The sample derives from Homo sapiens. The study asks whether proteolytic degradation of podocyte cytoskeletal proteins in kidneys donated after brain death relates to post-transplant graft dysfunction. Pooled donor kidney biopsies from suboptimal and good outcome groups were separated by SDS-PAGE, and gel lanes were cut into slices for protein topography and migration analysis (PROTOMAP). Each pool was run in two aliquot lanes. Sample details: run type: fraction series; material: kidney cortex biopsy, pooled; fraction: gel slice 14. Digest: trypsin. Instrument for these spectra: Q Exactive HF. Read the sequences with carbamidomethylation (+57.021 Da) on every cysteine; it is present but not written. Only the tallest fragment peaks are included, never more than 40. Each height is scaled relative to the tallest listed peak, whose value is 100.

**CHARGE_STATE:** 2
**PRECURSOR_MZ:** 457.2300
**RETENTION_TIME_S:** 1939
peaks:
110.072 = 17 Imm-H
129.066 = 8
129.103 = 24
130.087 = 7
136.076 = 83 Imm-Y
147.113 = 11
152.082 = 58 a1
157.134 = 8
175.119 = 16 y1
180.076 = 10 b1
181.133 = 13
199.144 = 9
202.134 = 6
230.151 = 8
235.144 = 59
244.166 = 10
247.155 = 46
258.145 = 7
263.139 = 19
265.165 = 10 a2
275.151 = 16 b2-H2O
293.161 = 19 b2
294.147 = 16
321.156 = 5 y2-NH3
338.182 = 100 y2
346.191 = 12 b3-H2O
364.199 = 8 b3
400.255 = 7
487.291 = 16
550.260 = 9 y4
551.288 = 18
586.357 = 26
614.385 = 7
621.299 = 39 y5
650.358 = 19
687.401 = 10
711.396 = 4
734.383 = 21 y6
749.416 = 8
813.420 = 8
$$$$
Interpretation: (ac)-HLAPDYR - 85%
Molecular formula: C41H60N12O12; Backbone bonds with an ion: 5 of 6; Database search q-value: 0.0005; Species: Homo sapiens; Observed mass: 912.445 Da